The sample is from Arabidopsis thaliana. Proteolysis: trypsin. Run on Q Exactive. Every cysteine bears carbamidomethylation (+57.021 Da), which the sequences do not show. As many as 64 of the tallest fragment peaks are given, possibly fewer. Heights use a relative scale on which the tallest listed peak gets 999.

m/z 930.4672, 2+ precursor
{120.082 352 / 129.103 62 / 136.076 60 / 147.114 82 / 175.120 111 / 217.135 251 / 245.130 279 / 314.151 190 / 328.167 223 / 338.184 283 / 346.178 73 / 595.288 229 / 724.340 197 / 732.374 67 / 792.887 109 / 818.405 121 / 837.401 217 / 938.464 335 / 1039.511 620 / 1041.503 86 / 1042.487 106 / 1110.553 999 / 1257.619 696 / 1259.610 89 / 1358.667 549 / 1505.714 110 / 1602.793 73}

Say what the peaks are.
175.120  y1 +R
338.184  y2 +Y
595.288  y4 +QE
938.464  y7 +TLE
1039.511  y8 +T
1110.553  y9 +A
1257.619  y10 +F
1358.667  y11 +T
1602.793  y13 +PF
792.887  y13-18^2
732.374  b7-18
217.135  internal PF-28
245.130  internal PF
328.167  internal PFT-18
346.178  internal PFT
120.082  imm(F)
136.076  imm(Y)

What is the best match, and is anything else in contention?
LGSPFTFATTLEQEYR
P(correct): 99%

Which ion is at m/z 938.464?
The peak at m/z 938.464 is assigned to y7, which represents the last 7 residues (TLEQEYR), charge 1+.

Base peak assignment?
m/z: 1110.553 | Ion: y9 | Description: the last 9 residues (ATTLEQEYR), charge 1+

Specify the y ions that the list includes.
y1, y2, y4, y7, y8, y9, y10, y11 and y13.

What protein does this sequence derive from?
Ketol-acid reductoisomerase, chloroplastic (At3g58610, Q05758), residues 292 to 307.